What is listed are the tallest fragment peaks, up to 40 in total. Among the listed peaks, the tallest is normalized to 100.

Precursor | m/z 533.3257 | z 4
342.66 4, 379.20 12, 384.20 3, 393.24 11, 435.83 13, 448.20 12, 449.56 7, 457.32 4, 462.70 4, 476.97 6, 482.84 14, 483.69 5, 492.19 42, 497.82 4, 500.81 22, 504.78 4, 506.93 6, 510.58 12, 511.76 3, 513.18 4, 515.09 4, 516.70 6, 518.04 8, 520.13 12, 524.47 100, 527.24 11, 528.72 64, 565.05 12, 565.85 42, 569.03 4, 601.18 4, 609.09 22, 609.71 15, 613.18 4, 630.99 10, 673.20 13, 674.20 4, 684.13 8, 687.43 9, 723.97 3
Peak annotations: {"435.83": "y5++", "492.19": "y6++ or b8-H2O++", "500.81": "b8++", "565.85": "y7++", "609.71": "y8++", "630.99": "b10++", "687.43": "b11++", "723.97": "y10++"}
Peptide matches: {"(tmt)-LVNGATQSFIIRPQK(tmt)": "confident, 99%"}
Elemental formula: C91[13C]8H166N24[15N]2O25 | Intensity explained: 29% | Species: Mus musculus | Neutral mass: 2129.274 Da | Order not fixed by the main ion series: L1-A5, T6-Q7, F9-I10, R12-K15

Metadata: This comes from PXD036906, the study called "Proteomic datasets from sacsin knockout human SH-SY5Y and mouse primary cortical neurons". Biological source: Mus musculus. The digestion used trypsin. Fragmentation = CID. MS2 resolution: low (0.5 m/z tolerance).